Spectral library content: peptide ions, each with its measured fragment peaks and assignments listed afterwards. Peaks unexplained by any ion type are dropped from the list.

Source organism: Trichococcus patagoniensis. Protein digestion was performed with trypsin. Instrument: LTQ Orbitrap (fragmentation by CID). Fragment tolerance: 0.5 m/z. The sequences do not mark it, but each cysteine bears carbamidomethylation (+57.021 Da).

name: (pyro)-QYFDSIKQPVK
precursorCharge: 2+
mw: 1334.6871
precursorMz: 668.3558
mz_values: [343.25,400.43,453.08,471.29,531.17,536.76,599.24,600.12,623.97,712.24,737.03,799.05,914.31,915.50,976.20,993.15,994.17,1189.32]
intensity_values: [50,58,55,31,43,25,100,18,48,40,33,34,28,18,22,83,48,21]
ion: ["y3","y7++","y4-H2O","y4","y9++","b4 or b9-H2O++","y5","y5 M+1","b5","y6","b6","y7","y8","y8 M+1","b8-NH3","b8","b8 M+1","b10"]
Conf.: almost certain

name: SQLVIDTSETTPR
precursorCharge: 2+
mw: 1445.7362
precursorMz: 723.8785
mz_values: [428.14,656.23,715.08,906.42,1019.36,1074.42,1118.47,1175.53]
intensity_values: [32,14,43,45,100,26,53,28]
ion: ["b4","b6","p-H2O++","y8","y9","b10","y10","b11"]
Conf.: almost certain

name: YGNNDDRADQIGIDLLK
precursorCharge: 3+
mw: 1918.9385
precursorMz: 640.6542
mz_values: [511.22,564.10,575.08,622.94,631.82,658.29,659.31,679.12,736.29,771.37,772.28,774.29,793.34,830.85,850.25,879.14,1149.44]
intensity_values: [19,14,35,31,13,96,26,45,14,38,12,12,12,9,22,100,10]
ion: ["b9++","b5","b10++","b11-H2O++","b11++","y6","y6 M+1","b6 or y12++","y13++","y7","y7 M+1","b14++","y14++","b15++","y15++","y16++","b10"]
Conf.: almost certain